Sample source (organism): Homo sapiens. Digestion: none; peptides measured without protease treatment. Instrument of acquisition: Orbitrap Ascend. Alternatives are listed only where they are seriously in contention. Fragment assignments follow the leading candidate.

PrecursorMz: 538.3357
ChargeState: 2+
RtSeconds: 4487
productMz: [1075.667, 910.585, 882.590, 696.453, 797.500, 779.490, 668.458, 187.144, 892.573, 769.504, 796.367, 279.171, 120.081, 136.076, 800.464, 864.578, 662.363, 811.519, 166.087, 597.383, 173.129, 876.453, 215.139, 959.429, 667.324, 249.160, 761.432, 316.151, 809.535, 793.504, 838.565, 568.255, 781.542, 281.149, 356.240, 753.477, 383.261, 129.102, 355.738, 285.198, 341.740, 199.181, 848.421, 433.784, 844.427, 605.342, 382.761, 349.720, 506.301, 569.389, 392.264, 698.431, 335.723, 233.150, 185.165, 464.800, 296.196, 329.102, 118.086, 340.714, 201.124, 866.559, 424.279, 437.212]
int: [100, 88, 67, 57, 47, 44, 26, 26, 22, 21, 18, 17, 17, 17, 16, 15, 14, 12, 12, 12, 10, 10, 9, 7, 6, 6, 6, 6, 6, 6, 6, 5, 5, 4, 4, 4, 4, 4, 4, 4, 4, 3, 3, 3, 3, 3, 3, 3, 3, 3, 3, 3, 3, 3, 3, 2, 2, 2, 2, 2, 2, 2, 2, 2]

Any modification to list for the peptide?
None to report.

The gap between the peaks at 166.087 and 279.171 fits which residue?
The two peaks differ by 113.084; this matches leucine or isoleucine (L/I), residue mass 113.084.

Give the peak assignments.
166.09 -> y1; 279.17 -> y2; 356.24 -> b3; 597.38 -> b5; 696.45 -> b6; 797.50 -> b7; 910.59 -> b8; 779.49 -> b7-H2O; 892.57 -> b8-H2O; 569.39 -> a5; 668.46 -> a6; 769.50 -> a7; 882.59 -> a8; 1075.67 -> precursor; 120.08 -> imm F

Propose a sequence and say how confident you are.
AKRQLVTLF
Estimated probability: 99%

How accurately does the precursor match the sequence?
The calculated m/z comes out at 538.3348, for an error of +1.7 ppm.

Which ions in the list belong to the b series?
b3, b5, b6, b7 and b8.

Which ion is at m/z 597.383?
The annotation at m/z 597.383 is b5, which stands for the first 5 residues (AKRQL), charge 1+.